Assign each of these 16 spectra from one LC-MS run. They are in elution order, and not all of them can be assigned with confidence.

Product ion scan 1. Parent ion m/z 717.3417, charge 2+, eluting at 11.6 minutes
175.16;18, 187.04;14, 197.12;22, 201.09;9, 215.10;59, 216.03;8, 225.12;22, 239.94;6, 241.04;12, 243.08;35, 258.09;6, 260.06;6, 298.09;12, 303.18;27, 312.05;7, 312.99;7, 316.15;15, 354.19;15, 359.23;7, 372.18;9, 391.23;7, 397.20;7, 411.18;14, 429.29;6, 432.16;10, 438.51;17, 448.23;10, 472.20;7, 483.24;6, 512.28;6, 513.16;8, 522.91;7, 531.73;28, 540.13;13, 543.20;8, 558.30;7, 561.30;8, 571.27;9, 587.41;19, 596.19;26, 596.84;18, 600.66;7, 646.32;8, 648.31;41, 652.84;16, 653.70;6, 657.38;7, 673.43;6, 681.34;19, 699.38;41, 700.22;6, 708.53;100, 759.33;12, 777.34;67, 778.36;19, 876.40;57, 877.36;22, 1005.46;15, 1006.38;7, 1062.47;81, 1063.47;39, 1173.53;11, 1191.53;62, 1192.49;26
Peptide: ELEGEVESEQ(deam)KR, confident, 99%
Modified residues: deamidation on Q10
Matched intensity: 74%
Cleavages seen: 11 of 11
Observed mass: 1432.669 Da
Peak identities: 175.16: y1, 215.10: a2, 225.12: b2-H2O, 243.08: b2, 303.18: y2, 354.19: b3-H2O, 372.18: b3, 411.18: b4-H2O, 429.29: b4, 432.16: y3, 522.91: y9-H2O++, 531.73: y9++, 540.13: b5-H2O, 543.20: y4-H2O, 558.30: b5, 561.30: y4, 587.41: y10-H2O++, 596.19: y10++, 648.31: y5, 652.84: y11++, 657.38: b6, 708.53: prec-H2O++, 759.33: y6-H2O, 777.34: y6, 778.36: y6 13C, 876.40: y7, 877.36: y7 13C, 1005.46: y8, 1006.38: y8 13C, 1062.47: y9, 1063.47: y9 13C, 1173.53: y10-H2O, 1191.53: y10, 1192.49: y10 13C

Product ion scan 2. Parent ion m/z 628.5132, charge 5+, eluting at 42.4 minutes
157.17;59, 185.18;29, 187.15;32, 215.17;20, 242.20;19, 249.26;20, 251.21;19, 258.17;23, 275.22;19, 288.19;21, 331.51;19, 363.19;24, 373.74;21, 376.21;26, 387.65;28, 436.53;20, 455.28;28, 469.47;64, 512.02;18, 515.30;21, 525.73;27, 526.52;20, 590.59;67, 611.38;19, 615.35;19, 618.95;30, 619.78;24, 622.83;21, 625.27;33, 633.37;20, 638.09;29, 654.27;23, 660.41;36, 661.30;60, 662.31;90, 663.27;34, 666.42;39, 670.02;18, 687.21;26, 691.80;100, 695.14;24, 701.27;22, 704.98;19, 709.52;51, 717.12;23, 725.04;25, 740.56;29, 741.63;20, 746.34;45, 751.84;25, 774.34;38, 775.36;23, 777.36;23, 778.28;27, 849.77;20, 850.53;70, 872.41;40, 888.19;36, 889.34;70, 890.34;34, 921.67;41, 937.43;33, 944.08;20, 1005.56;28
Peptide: no confident match
Observed mass: 3137.530 Da

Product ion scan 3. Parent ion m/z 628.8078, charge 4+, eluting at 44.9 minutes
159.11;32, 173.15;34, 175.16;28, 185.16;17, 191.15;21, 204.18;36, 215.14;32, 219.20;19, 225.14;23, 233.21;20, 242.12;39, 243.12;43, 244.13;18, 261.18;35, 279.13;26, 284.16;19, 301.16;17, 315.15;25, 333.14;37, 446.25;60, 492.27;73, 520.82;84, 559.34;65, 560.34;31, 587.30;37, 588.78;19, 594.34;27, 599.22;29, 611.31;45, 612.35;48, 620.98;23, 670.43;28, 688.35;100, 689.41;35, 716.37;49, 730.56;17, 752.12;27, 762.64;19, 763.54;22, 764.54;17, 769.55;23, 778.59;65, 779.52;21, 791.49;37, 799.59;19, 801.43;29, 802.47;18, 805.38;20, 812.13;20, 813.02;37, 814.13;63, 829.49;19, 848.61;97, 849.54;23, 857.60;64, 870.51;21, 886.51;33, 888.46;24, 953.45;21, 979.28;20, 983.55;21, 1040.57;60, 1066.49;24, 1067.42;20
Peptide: TLC(cam)LEGVLSC(cam)QPHESLGEVIDR, unlikely, 25%; or LQQFFNHHM(ox)FVLEQEEYKK via the M+1 peak, unlikely, 20%
Observed mass: 2511.202 Da
Peak identities, assuming the first: 175.16: y1, 215.14: b2, 599.22: b5-H2O, 688.35: y6, 689.41: y6 13C, 801.43: y7, 802.47: y7 13C, 813.02: b14++, 814.13: y14++, 870.51: y15++ or y8-H2O, 886.51: b8, 888.46: y8

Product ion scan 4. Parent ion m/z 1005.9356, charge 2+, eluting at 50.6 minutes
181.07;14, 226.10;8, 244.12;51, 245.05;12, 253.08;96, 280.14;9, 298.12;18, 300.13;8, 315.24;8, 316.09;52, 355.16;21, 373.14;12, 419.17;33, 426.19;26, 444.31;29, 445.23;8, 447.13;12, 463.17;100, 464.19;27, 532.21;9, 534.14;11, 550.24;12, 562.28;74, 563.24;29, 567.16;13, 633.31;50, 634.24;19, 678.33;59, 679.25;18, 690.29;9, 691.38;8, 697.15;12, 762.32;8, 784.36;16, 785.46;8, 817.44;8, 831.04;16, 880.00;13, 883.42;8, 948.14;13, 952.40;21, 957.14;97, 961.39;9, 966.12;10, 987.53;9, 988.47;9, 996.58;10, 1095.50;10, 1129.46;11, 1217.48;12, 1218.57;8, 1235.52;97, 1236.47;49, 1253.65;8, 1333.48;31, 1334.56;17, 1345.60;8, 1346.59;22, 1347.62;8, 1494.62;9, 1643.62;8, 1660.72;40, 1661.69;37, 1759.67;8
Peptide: HDPSLQPWS(ph)VSYDGGSAK, probable, 95%
Modified residues: phosphorylation on S9
Matched intensity: 48%
Cleavages seen: 11 of 17
Taxon: Homo sapiens
Observed mass: 2009.857 Da
Peak identities: 253.08: b2, 419.17: y5, 532.21: b5-H2O, 534.14: y6, 550.24: b5, 678.33: b6, 690.29: b12-H3PO4++, 697.15: y7, 784.36: y8, 785.46: y8 13C, 831.04: y16-H3PO4++, 880.00: y16++, 883.42: y9, 952.40: y10-H3PO4, 957.14: prec-H3PO4++, 961.39: b8, 1129.46: b10-H3PO4, 1235.52: y12-H3PO4, 1236.47: y11, 1333.48: y12, 1334.56: y12 13C, 1494.62: b13-H3PO4, 1643.62: y15-H2O, 1660.72: y16-H3PO4, 1661.69: y15

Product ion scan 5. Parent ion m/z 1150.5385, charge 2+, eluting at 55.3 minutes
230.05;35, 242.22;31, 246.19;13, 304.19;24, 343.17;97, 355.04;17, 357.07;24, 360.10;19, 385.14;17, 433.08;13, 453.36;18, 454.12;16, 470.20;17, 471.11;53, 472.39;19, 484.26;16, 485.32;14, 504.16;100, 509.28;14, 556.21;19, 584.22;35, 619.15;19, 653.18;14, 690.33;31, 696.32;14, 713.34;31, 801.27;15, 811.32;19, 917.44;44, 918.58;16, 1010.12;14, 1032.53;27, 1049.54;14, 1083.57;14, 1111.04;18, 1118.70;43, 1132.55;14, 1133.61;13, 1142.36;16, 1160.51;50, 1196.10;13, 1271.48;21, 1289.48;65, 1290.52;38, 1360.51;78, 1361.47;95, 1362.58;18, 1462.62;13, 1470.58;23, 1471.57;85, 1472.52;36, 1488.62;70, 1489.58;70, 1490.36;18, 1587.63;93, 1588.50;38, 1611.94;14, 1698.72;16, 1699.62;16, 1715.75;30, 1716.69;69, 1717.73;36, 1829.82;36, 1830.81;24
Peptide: NDLQLQ(deam)VQAEQDNLADAEER, probable, 95%
Modified residues: deamidation on Q6
Matched intensity: 69%
Cleavages seen: 16 of 19
Taxon: Homo sapiens
Observed mass: 2299.062 Da
Peak identities: 230.05: b2, 304.19: y2, 343.17: b3, 433.08: y3, 471.11: b4, 504.16: y4, 556.21: a5, 584.22: b5, 619.15: y5, 690.33: y6, 696.32: b6-NH3, 713.34: b6, 917.44: y8, 918.58: y8 13C, 1032.53: y9, 1160.51: y10, 1271.48: y11-H2O, 1289.48: y11, 1290.52: y11 13C, 1360.51: y12, 1470.58: y13-H2O, 1471.57: y13-NH3, 1472.52: y13-NH3 13C, 1488.62: y13, 1489.58: y13 13C, 1587.63: y14, 1588.50: y14 13C, 1698.72: y15-H2O, 1699.62: y15-H2O 13C, 1716.69: y15, 1717.73: y15 13C, 1829.82: y16, 1830.81: y16 13C

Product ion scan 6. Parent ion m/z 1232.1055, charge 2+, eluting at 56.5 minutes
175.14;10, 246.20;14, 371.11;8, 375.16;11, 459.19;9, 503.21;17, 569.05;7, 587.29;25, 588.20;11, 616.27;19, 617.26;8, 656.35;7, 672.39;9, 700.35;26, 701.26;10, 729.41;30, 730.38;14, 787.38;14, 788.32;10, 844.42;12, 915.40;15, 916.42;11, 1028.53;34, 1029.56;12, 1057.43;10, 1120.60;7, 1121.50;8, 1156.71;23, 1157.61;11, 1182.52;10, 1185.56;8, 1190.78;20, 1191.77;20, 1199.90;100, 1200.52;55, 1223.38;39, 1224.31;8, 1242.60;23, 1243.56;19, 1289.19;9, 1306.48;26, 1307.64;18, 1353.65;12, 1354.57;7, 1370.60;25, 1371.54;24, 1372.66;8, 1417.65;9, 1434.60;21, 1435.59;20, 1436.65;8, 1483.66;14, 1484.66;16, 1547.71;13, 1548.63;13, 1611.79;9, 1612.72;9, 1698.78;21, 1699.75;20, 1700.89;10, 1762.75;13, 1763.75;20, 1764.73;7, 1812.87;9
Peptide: KLETDISQIQGEM(ox)EDIIQEAR via the M+1 peak, possible, 50%; or KLETDISQ(deam)IQGEM(ox)EDIIQEAR, unlikely, 25%; or KLETDISQIQ(deam)GEM(ox)EDIIQEAR, unlikely, 10%
Taxon: Homo sapiens
Observed mass: 2462.196 Da (M+1 peak)
Peak identities, assuming the first: 175.14: y1, 246.20: y2, 371.11: b3, 375.16: y3, 503.21: y4, 587.29: b5, 588.20: b5 13C, 616.27: y5, 617.26: y5 13C, 672.39: a6, 700.35: b6, 701.26: b6 13C, 729.41: y6, 730.38: y6 13C, 787.38: b7, 844.42: y7, 915.40: b8, 916.42: b8 13C, 1028.53: b9, 1029.56: b9 13C, 1120.60: y9, 1156.71: b10, 1157.61: b10 13C, 1185.56: a11, 1223.38: prec-NH3++, 1306.48: y11, 1307.64: y11 13C, 1417.65: y12-NH3, 1434.60: y12, 1435.59: y12 13C, 1547.71: y13, 1548.63: y13 13C, 1762.75: y15

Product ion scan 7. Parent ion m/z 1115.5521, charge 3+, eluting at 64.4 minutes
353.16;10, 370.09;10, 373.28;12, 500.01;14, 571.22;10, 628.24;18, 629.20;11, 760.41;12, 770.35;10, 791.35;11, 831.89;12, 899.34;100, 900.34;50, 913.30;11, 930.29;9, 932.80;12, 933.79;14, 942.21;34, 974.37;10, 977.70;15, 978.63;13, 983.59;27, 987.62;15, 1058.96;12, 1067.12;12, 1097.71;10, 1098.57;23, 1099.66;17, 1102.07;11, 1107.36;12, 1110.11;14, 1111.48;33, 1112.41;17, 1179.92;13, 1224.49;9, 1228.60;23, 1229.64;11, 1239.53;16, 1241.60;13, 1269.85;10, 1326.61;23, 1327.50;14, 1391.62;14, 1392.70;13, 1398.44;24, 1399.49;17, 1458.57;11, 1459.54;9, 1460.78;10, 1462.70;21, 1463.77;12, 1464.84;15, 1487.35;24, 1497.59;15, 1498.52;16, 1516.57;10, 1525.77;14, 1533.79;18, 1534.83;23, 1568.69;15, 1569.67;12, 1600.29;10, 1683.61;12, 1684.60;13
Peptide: (fo)-QREEQAEPDGTEVADKAAYLQNLNSADLLK, probable, 90%
Modified residues: formylation on the N-terminus
Matched intensity: 61%
Cleavages seen: 17 of 29
Taxon: Homo sapiens
Observed mass: 3343.634 Da
Peak identities: 373.28: y3, 571.22: b4, 628.24: y6-H2O or b17+++, 760.41: y7, 770.35: b6, 831.89: y15++, 899.34: b7, 900.34: b7 13C, 942.21: b17++, 977.70: b18++, 987.62: y9, 1058.96: b19++, 1067.12: b29+++, 1098.57: y10-NH3, 1099.66: y10-NH3 13C, 1111.48: b9, 1112.41: b9 13C, 1228.60: y11, 1229.64: y11 13C, 1391.62: y12, 1392.70: y12 13C, 1398.44: b12, 1399.49: b12 13C, 1462.70: y13, 1463.77: y13 13C, 1497.59: b13, 1498.52: b13 13C, 1516.57: y28++, 1533.79: y14, 1568.69: b14, 1569.67: b14 13C, 1683.61: b15, 1684.60: b15 13C

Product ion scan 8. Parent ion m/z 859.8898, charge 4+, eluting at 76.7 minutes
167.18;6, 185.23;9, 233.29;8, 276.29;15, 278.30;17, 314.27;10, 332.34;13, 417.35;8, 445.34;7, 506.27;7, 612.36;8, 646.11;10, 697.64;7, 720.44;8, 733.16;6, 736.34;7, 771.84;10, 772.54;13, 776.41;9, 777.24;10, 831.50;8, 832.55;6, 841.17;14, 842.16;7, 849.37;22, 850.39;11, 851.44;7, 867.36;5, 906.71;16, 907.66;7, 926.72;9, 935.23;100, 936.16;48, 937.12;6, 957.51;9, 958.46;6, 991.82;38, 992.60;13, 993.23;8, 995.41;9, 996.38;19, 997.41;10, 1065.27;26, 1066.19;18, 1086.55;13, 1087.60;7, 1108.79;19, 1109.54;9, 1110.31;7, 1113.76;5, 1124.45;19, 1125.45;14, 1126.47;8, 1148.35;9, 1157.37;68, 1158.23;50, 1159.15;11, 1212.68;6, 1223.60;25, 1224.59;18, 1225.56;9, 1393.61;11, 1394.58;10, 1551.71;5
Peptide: C(gsh)PETLFQPSFIGMESAGIHETTYNSIMK, probable, 85%
Modified residues: glutathionylation on C1
Matched intensity: 58%
Cleavages seen: 17 of 27
Observed mass: 3435.530 Da
Peak identities: 278.30: y2, 506.27: b2, 612.36: y10++, 697.64: y12++, 736.34: b4, 771.84: y21+++, 776.41: y14++, 841.17: y15++, 849.37: b5, 850.39: b5 13C, 906.71: y16++, 935.23: y17++, 957.51: y8, 958.46: y8 13C, 991.82: y18++, 996.38: b6, 997.41: b6 13C, 1065.27: y19++, 1086.55: y9, 1087.60: y9 13C, 1108.79: y20++, 1124.45: b7, 1125.45: b7 13C, 1157.37: y21++, 1223.60: y10, 1224.59: y10 13C, 1393.61: y12, 1394.58: y12 13C

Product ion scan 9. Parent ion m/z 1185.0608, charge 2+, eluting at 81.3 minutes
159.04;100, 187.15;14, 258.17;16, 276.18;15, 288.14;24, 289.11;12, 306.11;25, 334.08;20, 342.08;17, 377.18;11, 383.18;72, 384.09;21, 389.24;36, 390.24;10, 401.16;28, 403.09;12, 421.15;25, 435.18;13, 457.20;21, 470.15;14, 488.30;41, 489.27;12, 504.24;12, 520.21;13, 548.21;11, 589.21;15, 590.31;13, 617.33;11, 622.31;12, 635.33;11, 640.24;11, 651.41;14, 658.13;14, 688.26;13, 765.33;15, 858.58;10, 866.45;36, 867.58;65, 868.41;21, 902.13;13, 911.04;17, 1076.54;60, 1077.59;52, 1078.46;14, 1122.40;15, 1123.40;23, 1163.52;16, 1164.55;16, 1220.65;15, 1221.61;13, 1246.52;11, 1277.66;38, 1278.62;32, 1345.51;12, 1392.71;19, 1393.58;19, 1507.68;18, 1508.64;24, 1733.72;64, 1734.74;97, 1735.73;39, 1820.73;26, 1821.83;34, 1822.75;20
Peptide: LTWFSPEDDGGSPITNYVIEK via the M+1 peak, possible, 40%; or LTWFSPEDDGGSPITN(deam)YVIEK, unlikely, 10%
Deamidation and a 13C precursor both add about 1 Da.
Observed mass: 2368.107 Da (M+1 peak)
Peak identities, assuming the first: 159.04: W immonium, 187.15: a2, 258.17: y2-H2O, 276.18: y2, 383.18: b3-H2O, 384.09: b3-H2O 13C, 389.24: y3, 390.24: y3 13C, 401.16: b3, 488.30: y4, 489.27: y4 13C, 520.21: a4, 548.21: b4, 617.33: b5-H2O, 635.33: b5, 651.41: y5, 765.33: y6, 858.58: y16-H2O++, 866.45: y7, 867.58: y16++, 911.04: y17++, 1076.54: y9, 1077.59: y9 13C, 1163.52: y10, 1220.65: y11, 1221.61: y11 13C, 1277.66: y12, 1278.62: y12 13C, 1392.71: y13, 1393.58: y13 13C, 1507.68: y14, 1733.72: y16, 1820.73: y17, 1821.83: y17 13C

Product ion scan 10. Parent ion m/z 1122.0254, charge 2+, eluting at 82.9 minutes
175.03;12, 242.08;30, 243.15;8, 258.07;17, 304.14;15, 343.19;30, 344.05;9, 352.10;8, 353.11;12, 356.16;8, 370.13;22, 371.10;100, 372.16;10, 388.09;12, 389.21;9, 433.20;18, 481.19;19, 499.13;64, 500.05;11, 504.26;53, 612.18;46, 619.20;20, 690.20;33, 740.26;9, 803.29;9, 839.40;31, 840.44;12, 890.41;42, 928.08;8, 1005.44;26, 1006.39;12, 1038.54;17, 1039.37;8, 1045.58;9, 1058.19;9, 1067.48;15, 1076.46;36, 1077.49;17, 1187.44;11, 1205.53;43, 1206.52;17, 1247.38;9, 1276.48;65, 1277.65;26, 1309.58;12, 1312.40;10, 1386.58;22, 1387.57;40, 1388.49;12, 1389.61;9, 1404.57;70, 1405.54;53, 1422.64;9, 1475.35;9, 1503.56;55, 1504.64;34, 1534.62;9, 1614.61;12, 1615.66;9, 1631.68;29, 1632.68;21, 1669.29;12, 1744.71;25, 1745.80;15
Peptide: (fo)-NDLQLQVQAEADSLADAEER, probable, 85%
Modified residues: formylation on the N-terminus
Matched intensity: 86%
Cleavages seen: 18 of 19
Taxon: Homo sapiens
Observed mass: 2242.036 Da
Peak identities: 175.03: y1, 258.07: b2, 304.14: y2, 343.19: a3, 353.11: b3-H2O, 371.10: b3, 372.16: b3 13C, 433.20: y3, 481.19: b4-H2O, 499.13: b4, 500.05: b4 13C, 504.26: y4, 612.18: b5, 619.20: y5, 690.20: y6, 740.26: b6, 803.29: y7, 839.40: b7, 840.44: b7 13C, 890.41: y8, 928.08: y17-H2O++, 1005.44: y9, 1006.39: y9 13C, 1038.54: b9, 1039.37: b9 13C, 1076.46: y10, 1077.49: y10 13C, 1187.44: y11-H2O, 1205.53: y11, 1206.52: y11 13C, 1276.48: y12, 1277.65: y12 13C, 1386.58: y13-H2O, 1387.57: y13-NH3, 1388.49: y13-NH3 13C, 1404.57: y13, 1405.54: y13 13C, 1422.64: b13-H2O, 1503.56: y14, 1504.64: y14 13C, 1614.61: y15-NH3, 1615.66: y15-NH3 13C, 1631.68: y15, 1632.68: y15 13C, 1744.71: y16, 1745.80: y16 13C

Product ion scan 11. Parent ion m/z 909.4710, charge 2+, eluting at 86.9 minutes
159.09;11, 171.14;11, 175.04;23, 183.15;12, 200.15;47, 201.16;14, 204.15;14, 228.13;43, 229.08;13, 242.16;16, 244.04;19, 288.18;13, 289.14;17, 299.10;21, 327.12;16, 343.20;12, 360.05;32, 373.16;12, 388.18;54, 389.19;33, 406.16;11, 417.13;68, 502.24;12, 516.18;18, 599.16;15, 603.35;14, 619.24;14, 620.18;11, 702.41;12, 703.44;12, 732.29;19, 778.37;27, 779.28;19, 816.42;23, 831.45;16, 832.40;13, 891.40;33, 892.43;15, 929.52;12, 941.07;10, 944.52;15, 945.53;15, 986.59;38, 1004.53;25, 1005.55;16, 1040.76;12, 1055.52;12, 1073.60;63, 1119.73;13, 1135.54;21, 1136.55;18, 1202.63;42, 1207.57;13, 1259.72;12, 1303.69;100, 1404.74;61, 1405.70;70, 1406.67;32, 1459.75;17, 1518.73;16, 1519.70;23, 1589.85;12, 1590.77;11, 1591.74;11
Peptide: unassigned
Observed mass: 1816.927 Da

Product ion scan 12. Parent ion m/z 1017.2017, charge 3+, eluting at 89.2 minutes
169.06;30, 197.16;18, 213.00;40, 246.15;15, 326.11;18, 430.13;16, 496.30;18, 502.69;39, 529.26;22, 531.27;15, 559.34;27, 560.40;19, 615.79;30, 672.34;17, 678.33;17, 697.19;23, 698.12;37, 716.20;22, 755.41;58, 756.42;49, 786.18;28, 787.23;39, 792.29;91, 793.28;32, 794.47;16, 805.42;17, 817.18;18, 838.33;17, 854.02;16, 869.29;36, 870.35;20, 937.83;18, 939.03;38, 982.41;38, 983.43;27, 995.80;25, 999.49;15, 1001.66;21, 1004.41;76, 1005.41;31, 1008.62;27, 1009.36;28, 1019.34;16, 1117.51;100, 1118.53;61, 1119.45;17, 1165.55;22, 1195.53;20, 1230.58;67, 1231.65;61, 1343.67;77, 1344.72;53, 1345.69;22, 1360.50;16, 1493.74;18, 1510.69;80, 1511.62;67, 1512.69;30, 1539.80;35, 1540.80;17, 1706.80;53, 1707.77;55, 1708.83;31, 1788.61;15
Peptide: HIADLAGNPDLILPVPAFNVINGGS(fo)HAGNK, unlikely, 30%; or HIADLAGNPDLILPVPAFNVINGGSHAGNK(fo), unlikely, 5%
Positional isomers that this scan does not fully resolve.
Observed mass: 3048.583 Da
Peak identities, assuming the first: 502.69: b10++, 559.34: b11++, 615.79: b12++, 672.34: b13++, 678.33: b7, 698.12: y7, 755.41: y8, 792.29: b8, 793.28: b8 13C, 805.42: y16++, 854.02: y17++, 869.29: y9, 870.35: y9 13C, 982.41: y10, 983.43: y10 13C, 1004.41: b10, 1005.41: b10 13C, 1117.51: b11, 1118.53: b11 13C, 1195.53: y12, 1230.58: b12, 1231.65: b12 13C, 1343.67: b13, 1344.72: b13 13C, 1510.69: y15, 1511.62: y15 13C, 1539.80: b15, 1540.80: b15 13C, 1706.80: y17, 1707.77: y17 13C

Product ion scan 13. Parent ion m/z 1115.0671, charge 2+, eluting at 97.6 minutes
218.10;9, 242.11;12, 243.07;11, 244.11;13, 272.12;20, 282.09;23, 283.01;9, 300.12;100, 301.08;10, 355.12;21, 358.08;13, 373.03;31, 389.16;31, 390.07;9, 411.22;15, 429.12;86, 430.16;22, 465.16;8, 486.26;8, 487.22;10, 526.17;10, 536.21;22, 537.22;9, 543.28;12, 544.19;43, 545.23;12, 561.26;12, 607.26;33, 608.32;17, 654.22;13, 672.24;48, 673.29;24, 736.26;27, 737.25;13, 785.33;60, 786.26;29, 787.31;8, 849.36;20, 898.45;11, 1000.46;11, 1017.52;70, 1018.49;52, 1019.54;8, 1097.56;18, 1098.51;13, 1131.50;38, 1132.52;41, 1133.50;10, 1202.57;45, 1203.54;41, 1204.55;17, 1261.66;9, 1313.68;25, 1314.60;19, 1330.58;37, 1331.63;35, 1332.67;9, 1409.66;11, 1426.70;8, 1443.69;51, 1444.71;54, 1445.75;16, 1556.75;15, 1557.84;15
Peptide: (fo)-GTLEDQIISANPLLEAFGNAK, probable, 90%
Modified residues: formylation on the N-terminus
Matched intensity: 56%
Cleavages seen: 12 of 20
Observed mass: 2228.120 Da
Peak identities: 218.10: y2, 272.12: a3, 282.09: b3-H2O, 300.12: b3, 389.16: y4, 390.07: y4 13C, 411.22: b4-H2O, 429.12: b4, 430.16: b4 13C, 526.17: b5-H2O, 536.21: y5, 537.22: y5 13C, 544.19: b5, 545.23: b5 13C, 607.26: y6, 608.32: y6 13C, 654.22: b6-H2O, 672.24: b6, 673.29: b6 13C, 736.26: y7, 737.25: y7 13C, 785.33: b7, 786.26: b7 13C, 849.36: y8, 898.45: b8, 1313.68: y13-H2O, 1331.63: y13, 1332.67: y13 13C, 1426.70: y14-H2O, 1444.71: y14, 1445.75: y14 13C, 1557.84: y15

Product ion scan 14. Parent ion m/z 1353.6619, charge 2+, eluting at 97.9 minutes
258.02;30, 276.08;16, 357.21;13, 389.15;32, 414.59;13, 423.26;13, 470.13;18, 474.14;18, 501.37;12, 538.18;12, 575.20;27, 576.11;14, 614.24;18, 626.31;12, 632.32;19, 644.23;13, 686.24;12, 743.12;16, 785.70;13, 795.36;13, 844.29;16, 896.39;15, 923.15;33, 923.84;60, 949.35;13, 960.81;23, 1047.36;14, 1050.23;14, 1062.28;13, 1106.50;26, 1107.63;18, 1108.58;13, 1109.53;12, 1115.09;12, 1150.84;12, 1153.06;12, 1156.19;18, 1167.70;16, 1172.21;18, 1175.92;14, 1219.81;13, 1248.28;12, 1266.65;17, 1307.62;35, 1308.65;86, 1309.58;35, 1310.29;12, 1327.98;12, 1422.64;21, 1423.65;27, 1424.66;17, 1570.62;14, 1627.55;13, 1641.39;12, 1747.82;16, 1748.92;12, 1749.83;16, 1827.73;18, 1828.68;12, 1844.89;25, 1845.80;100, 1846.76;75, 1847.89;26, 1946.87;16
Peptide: GSMLVSWTPPLDN(deam)GGSPITGYWLEK, likely, 80%
Observed mass: 2705.309 Da
Peak identities: 258.02: b3-H2O, 276.08: b3 or y2, 389.15: y3 or b4, 470.13: b5-H2O, 575.20: b6 or y4, 795.36: y6, 844.29: b8-H2O, 896.39: y7, 923.15: y17++, 1106.50: y9, 1107.63: y9 13C, 1266.65: b12-H2O, 1307.62: y12, 1422.64: y13, 1747.82: y16, 1748.92: y16 13C, 1827.73: y17-NH3, 1828.68: y17-NH3 13C, 1844.89: y17

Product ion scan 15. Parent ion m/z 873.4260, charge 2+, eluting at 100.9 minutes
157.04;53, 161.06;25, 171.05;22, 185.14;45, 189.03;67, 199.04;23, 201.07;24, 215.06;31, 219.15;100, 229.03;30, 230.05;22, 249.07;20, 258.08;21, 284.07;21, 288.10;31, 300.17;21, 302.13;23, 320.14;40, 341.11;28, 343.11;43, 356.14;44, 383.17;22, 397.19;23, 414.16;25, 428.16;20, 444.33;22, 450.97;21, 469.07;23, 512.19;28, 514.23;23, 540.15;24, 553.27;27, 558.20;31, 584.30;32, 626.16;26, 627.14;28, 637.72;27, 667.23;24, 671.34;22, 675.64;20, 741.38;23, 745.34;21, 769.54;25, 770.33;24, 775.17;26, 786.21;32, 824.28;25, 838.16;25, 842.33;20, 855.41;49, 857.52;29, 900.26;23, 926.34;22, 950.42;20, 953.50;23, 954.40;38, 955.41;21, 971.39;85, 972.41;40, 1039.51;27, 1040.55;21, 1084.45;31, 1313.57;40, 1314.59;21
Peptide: AIS(fo)EELDNALNDITSL, likely, 80%; or (fo)-AISEELDNALNDITSL, unlikely, 5%
Positional isomers that this scan does not fully resolve.
Taxon: Homo sapiens
Observed mass: 1744.837 Da
Peak identities, assuming the first: 157.04: a2, 185.14: b2, 201.07: y2-H2O, 219.15: y2, 300.17: b3, 302.13: y3-H2O, 320.14: y3, 540.15: b5-H2O, 558.20: b5, 671.34: b6, 786.21: b7, 900.26: b8, 954.40: b9-NH3, 955.41: b9-NH3 13C, 971.39: b9, 972.41: b9 13C, 1084.45: b10, 1313.57: b12, 1314.59: b12 13C

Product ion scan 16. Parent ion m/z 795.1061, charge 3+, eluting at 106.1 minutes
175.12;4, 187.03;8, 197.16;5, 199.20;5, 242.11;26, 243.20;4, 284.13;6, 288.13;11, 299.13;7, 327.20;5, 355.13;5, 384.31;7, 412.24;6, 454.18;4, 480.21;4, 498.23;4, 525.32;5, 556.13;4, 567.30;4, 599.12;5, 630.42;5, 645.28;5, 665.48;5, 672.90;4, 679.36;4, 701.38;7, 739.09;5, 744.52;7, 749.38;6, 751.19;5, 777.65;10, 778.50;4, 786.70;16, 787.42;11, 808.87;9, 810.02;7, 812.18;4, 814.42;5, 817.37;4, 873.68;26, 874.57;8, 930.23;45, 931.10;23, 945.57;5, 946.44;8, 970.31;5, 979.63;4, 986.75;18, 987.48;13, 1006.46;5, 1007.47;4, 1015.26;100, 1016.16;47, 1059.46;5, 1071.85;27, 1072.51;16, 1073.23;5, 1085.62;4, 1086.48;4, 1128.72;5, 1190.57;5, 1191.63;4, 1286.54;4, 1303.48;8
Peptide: AGLLGLLEEMRDDK(fo)LAQLITR, probable, 90%
Modified residues: formylation on K14
Matched intensity: 47%
Cleavages seen: 12 of 20
Taxon: Homo sapiens
Observed mass: 2382.296 Da
Peak identities: 175.12: y1, 242.11: b3, 355.13: b4, 412.24: b5, 525.32: b6, 630.42: y5, 701.38: y6, 744.52: y12++, 749.38: b8-H2O, 808.87: y13++, 814.42: y7, 873.68: y14++, 930.23: y15++, 986.75: y16++, 1015.26: y17++, 1071.85: y18++, 1085.62: y9

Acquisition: Organism: Homo sapiens. Experimental condition: material: skeletal muscle biopsy; clinical group: healthy (no neuromuscular disorder); extract: whole tissue protein lysate, tryptic digest. Digest: trypsin. Mass spectrometer Orbitrap Fusion Lumos, fragmentation HCD. Low-resolution MS/MS; allow 0.5 m/z on fragment masses.